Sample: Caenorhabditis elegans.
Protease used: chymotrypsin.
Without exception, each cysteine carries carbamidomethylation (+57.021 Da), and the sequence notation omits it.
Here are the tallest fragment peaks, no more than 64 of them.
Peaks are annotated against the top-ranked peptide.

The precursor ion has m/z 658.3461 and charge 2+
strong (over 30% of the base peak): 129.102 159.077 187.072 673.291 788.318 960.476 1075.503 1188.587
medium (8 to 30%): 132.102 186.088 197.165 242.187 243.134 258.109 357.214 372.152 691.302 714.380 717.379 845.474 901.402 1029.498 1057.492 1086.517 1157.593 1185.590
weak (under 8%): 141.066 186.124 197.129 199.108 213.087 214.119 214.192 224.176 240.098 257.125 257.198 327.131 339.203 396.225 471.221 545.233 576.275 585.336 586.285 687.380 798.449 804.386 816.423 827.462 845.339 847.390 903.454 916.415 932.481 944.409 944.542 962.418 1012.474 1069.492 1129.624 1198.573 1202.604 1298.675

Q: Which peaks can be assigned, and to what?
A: 132.102 (y1), 159.077 (a2), 187.072 (b2), 240.098 (b3-H2O), 243.134 (y2-H2O), 257.125 (int. AAN), 258.109 (b3), 372.152 (b4), 471.221 (b5), 717.379 (y6), 798.449 (b8), 827.462 (y7-H2O), 845.474 (y7), 944.542 (y8), 1129.624 (y10)

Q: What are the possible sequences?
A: DAANVKKAQEEL
Estimated confidence: 99%